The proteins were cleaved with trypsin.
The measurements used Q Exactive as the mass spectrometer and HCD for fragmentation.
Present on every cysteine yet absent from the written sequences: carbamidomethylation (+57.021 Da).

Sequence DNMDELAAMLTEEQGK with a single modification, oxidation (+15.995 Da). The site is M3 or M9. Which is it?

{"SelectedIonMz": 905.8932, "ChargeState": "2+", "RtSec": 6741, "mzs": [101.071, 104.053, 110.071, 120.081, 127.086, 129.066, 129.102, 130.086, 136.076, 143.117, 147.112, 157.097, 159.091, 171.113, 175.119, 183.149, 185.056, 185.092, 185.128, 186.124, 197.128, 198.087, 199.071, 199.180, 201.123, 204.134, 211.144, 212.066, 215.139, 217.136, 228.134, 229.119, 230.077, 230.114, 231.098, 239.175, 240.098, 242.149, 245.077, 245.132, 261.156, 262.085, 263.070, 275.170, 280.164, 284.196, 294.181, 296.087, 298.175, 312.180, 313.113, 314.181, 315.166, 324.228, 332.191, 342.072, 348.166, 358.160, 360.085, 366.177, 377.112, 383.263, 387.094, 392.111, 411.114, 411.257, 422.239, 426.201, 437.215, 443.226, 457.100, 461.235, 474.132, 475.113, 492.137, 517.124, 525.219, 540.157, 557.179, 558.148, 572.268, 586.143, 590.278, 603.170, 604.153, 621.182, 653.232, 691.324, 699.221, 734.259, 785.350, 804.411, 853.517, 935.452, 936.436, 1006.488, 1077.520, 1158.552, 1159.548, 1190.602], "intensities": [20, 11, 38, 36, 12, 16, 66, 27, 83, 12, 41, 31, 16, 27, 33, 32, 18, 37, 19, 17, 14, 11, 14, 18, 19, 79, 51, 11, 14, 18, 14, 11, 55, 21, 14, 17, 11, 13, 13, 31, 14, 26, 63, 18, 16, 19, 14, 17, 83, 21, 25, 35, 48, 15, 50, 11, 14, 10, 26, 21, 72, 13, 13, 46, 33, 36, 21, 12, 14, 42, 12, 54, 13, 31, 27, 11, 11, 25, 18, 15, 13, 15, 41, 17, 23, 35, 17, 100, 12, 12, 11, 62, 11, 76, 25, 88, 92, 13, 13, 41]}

Judged by y8 at 935.452, y9 at 1006.488 and y10 at 1077.520, the fit is to M3 and not to M9. Site assignment: M3 (DNM(ox)DELAAMLTEEQGK).

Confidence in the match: 99%
Interpreted peaks:
* 147.112 = y1
* 204.134 = y2
* 332.191 = y3
* 461.235 = y4
* 590.278 = y5
* 691.324 = y6
* 804.411 = y7
* 935.452 = y8
* 1006.488 = y9
* 1077.520 = y10
* 1190.602 = y11
* 230.077 = b2
* 377.112 = b3
* 492.137 = b4
* 621.182 = b5
* 734.259 = b6
* 129.102 = y1-H2O
* 130.086 = y1-NH3
* 186.124 = y2-H2O
* 314.181 = y3-H2O
* 315.166 = y3-NH3
* 443.226 = y4-H2O
* 572.268 = y5-H2O
* 212.066 = b2-H2O
* 313.113 = b3-CH4SO
* 360.085 = b3-NH3
* 474.132 = b4-H2O
* 475.113 = b4-NH3
* 557.179 = b5-CH4SO
* 603.170 = b5-H2O
* 604.153 = b5-NH3
* 185.128 = int. LA
* 197.128 = int. LT-H2O
* 215.139 = int. LT
* 217.136 = int. ML-CO
* 231.098 = int. TE
* 245.077 = int. DE
* 245.132 = int. ML
* 262.085 = int. NM(ox)
* 263.070 = int. M(ox)D
* 358.160 = int. DEL
* 392.111 = int. M(ox)DE
* 101.071 = imm Q
* 104.053 = imm M